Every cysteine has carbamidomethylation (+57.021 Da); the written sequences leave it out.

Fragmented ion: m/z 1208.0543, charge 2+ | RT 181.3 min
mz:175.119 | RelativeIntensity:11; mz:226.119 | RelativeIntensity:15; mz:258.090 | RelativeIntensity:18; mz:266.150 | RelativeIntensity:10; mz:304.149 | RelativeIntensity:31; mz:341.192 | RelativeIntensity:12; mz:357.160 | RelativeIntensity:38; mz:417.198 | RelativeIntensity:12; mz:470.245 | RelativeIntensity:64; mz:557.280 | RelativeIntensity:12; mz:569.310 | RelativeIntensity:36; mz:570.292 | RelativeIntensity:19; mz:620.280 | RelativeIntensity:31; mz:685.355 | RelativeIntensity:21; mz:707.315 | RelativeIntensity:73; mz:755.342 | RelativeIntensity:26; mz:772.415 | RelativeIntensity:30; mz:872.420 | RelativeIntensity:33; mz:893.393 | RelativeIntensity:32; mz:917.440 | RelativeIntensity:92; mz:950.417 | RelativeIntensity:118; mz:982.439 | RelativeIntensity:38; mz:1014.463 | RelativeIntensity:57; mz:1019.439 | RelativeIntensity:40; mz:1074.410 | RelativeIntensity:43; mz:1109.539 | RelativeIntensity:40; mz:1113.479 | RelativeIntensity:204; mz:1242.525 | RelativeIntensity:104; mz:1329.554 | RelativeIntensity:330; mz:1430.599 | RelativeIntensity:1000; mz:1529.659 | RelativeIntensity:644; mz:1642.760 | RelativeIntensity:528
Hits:
1. ITDSPCVLVTSEYGWSANMER 99%
Modifications: only the fixed ones
Calculated mass: 2414.0882 Da
Intensity explained: 87%
Backbone bonds with an ion: 12 of 20
Protein: Heat shock protein 90 (BN1205_082150, A0A0F7V6Y1)
Residues: 569-589
Observed mass: 2414.094 Da
Order not shown by the fragments: I1-S4, P5-V7, A17-E20
Annotation: 175.119: y_1 +R | 620.280: y_5 | 707.315: y_6 +S | 893.393: y_7 +W | 950.417: y_8 +G | 1113.479: y_9 +Y | 1242.525: y_10 +E | 1329.554: y_11 +S | 1430.599: y_12 +T | 1529.659: y_13 +V | 1642.760: y_14 +L | 417.198: b_4 | 755.342: b_7-18 | 258.090: int. PC | 357.160: int. PCV | 470.245: int. PCVL | 569.310: int. PCVLV

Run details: The study covers Homo sapiens and Toxoplasma gondii RH. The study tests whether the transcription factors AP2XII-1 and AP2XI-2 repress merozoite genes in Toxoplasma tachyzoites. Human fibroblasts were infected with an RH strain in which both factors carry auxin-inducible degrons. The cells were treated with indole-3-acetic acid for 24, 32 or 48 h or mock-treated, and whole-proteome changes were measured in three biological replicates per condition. Conditions of this sample: strain: RH AP2XII-1 mAID / AP2XI-2 mAID; material: infected human foreskin fibroblast cells; genotype: AP2XII-1 and AP2XI-2 conditional double knockdown (auxin-inducible degron); treatment: indole-3-acetic acid (AP2 depletion); time: 48 h; medium: DMEM with 10% fetal bovine serum. The enzyme used for digestion was trypsin. Which instrument? Q Exactive HF.